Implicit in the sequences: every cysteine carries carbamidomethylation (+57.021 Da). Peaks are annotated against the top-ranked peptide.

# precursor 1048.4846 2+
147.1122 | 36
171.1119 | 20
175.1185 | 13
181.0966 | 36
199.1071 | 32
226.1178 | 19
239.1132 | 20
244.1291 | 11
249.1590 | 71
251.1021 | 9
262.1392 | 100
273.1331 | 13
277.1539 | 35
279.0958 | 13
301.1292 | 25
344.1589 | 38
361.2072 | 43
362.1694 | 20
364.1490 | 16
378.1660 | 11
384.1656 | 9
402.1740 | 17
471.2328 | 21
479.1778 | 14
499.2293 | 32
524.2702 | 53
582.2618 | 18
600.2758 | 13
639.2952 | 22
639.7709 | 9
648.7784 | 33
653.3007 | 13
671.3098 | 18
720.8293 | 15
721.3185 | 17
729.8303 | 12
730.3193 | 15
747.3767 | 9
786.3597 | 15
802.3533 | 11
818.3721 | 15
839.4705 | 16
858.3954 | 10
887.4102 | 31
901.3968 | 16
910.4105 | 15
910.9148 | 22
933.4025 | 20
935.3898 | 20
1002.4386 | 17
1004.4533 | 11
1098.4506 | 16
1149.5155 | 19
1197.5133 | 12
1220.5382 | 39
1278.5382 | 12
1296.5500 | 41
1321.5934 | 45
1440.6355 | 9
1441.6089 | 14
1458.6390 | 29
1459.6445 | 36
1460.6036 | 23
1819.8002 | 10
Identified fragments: 147.1122 [y1 +K], 262.1392 [y2 +D], 361.2072 [y3 +V], 524.2702 [y4 +Y], 639.2952 [y5 +D], 786.3597 [y6 +F], 887.4102 [y7 +T], 1002.4386 [y8 +D], 1149.5155 [y9 +F], 1220.5382 [y10 +A], 1321.5934 [y11 +T], 1458.6390 [y12 +H], 729.8303 [y12++], 1819.8002 [y15 +PTY], 910.4105 [y15++], 277.1539 [b2 +IY], 244.1291 [y2-H2O], 1440.6355 [y12-H2O], 1441.6089 [y12-NH3], 720.8293 [y12-H2O++], 721.3185 [y12-NH3++], 802.3533 [y13-H2O++], 901.3968 [y15-H2O++], 249.1590 [a2], 171.1119 [int(PT-CO)], 181.0966 [int(PT-H2O)], 199.1071 [int(PT)], 239.1132 [int(HT)], 251.1021 [int(DY-CO)], 273.1331 [int(YH-CO)], 279.0958 [int(DY)], 301.1292 [int(YH)], 344.1589 [int(YPT-H2O)], 362.1694 [int(YPT)], 364.1490 [int(FDT)], 378.1660 [int(DYV)], 384.1656 [int(TYH-H2O)], 402.1740 [int(TYH)], 479.1778 [int(DTFD)], 499.2293 [int(PTYH)], 600.2758 [int(PTYHT)], 671.3098 [int(PTYHTA)], 910.9148 [y15++ isotope], 1459.6445 [y12 isotope]
Likeliest peptide: IYPTYHTAFDTFDYVDK (prob. 99%)
Calculated mass: 2094.9575 Da
Cleavages seen: 13 of 16
Neutral mass: 2094.955 Da

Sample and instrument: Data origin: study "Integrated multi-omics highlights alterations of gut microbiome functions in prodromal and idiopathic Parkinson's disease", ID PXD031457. Conditions of this sample: organism: human gut metagenome; material: feces. Proteins were subjected to digestion with trypsin. Run on Q Exactive HF.